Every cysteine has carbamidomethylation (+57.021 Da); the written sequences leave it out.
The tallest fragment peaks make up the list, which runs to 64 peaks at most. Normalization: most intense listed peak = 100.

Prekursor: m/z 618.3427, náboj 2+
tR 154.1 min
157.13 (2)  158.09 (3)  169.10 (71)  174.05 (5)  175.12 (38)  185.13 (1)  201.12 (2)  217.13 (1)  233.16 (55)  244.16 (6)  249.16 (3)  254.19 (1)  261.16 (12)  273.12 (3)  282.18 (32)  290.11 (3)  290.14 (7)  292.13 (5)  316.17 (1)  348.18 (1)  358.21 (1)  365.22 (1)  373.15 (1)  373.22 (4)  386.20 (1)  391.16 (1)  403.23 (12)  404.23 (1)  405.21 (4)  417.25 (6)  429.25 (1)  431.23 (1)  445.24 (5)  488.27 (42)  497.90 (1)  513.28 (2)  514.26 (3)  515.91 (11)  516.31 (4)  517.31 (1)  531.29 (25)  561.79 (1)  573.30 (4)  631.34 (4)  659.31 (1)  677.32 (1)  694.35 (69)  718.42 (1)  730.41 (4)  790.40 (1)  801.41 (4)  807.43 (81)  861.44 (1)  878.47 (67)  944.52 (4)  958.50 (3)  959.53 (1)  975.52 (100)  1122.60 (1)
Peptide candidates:
#1 LFPALYQLDR (prob. 0.99)
Modified residues: none
Elemental formula: C59H90N14O15
Theoretical neutral mass: 1234.6710 Da
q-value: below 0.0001
Order not fixed by the main ion series: none
Identified fragments:
ion	m/z
internal AL-CO	157.13
y1-NH3	158.09
internal PA	169.10
y1	175.12
internal AL	185.13
a2	233.16
b2	261.16
y2-NH3	273.12
internal PAL	282.18
y2	290.14
internal YQ	292.13
internal FPA	316.17
b3	358.21
y3-NH3	386.20
y3	403.23
internal LYQ	405.21
b4	429.25
internal PALY	445.24
y8++	488.27
y4-H2O	513.28
y4-NH3	514.26
y4	531.29
y9++	561.79
internal PALYQ	573.30
y5	694.35
y6-NH3	790.40
y6	807.43
y7-NH3	861.44
y7	878.47
y8-NH3	958.50
y8	975.52
y9	1122.60

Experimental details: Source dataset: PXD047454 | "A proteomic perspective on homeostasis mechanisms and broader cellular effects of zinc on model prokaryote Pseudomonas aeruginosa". In terms of species, the sample is from Pseudomonas aeruginosa PAO1. Sample details: material: cells; medium: M9 minimal medium; time: 16 h (mid-log phase). The protease here was trypsin. The experiment used Q Exactive as its mass spectrometer.